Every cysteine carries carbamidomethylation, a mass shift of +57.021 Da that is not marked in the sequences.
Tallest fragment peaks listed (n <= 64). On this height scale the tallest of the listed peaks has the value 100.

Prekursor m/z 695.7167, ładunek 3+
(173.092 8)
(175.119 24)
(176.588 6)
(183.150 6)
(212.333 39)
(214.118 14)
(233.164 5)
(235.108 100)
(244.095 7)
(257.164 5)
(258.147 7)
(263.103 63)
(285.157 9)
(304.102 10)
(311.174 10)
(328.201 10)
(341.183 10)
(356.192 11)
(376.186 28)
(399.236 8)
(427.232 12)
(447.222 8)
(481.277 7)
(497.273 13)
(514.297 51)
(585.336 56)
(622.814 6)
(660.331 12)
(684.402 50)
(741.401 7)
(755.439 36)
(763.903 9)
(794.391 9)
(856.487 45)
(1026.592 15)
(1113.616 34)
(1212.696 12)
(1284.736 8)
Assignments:
173.092 internal TA
175.119 y1
214.118 internal GGV
235.108 a2
263.103 b2
285.157 internal AGGV
376.186 b3
399.236 y3-H2O
447.222 b4
497.273 y4-NH3
514.297 y4
585.336 y5
660.331 b7
684.402 y6
755.439 y7
856.487 y8
1026.592 y9
1113.616 y10
1212.696 y11
Peptide call: DFLAGGVAAAVSK[Acetyl]TAVAPIER, probability 0.99
Mods: acetylation on K13; Elemental formula: C93H153N25O29; Mass error: +0.8 ppm; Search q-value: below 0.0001; Taxon: Homo sapiens

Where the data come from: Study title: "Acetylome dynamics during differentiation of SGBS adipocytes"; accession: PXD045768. Organism of origin: Homo sapiens. The sample: strain: SGBS; material: differentiating adipocytes (cells); treatment: adipogenic differentiation; extract: acetyl-lysine immunoaffinity enriched peptides. The digest was prepared with trypsin. The mass spectrometer was Q Exactive HF.